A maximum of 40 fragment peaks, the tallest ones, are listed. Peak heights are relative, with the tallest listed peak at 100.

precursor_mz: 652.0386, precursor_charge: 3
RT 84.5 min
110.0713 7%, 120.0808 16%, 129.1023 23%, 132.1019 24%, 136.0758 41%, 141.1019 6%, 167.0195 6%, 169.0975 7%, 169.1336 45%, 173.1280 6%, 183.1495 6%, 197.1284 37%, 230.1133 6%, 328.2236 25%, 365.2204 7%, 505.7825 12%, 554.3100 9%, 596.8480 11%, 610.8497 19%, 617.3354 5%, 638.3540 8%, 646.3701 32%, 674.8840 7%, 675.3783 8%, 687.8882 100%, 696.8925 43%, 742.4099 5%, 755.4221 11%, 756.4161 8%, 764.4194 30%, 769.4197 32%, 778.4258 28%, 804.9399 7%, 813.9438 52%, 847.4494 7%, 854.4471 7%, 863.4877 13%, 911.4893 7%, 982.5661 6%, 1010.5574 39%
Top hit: VPYPRIHFPLATYAPVI
Match confidence: almost certain, 99%
Elemental formula: C97H144N22O21; Calculated mass: 1953.0876 Da; Precursor error: +3.2 ppm; Share of listed intensity explained: 82%; Bond coverage: 10 of 16; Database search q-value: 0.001; Precursor neutral mass: 1953.094 Da; Residues the ladder does not order: V1-P2, Y3-H7, P15-V16
Assigned peaks:
110.0713 7% [imm. H], 120.0808 16% [imm. F], 129.1023 23% [?], 132.1019 24% [y1+], 136.0758 41% [imm. Y], 141.1019 6% [internal-AP-CO], 167.0195 6% [?], 169.0975 7% [internal-AP], 169.1336 45% [a2+], 173.1280 6% [?], 183.1495 6% [?], 197.1284 37% [b2+], 230.1133 6% [?], 328.2236 25% [y3+], 365.2204 7% [?], 505.7825 12% [b8++], 554.3100 9% [b9++], 596.8480 11% [?], 610.8497 19% [b10++], 617.3354 5% [?], 638.3540 8% [?], 646.3701 32% [b11++], 674.8840 7% [?], 675.3783 8% [?], 687.8882 100% [b12-H2O++], 696.8925 43% [b12++], 742.4099 5% [?], 755.4221 11% [?], 756.4161 8% [?], 764.4194 30% [internal-PYPRIH], 769.4197 32% [b13-H2O++], 778.4258 28% [b13++], 804.9399 7% [b14-H2O++], 813.9438 52% [b14++], 847.4494 7% [?], 854.4471 7% [?], 863.4877 13% [b7+], 911.4893 7% [?], 982.5661 6% [a8+], 1010.5574 39% [b8+]

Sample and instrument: Species listed for the study: Escherichia coli and Homo sapiens. Sample details: strain: A549; material: cells. There was no protease digestion in this experiment. Instrument: Orbitrap Exploris 480, HCD.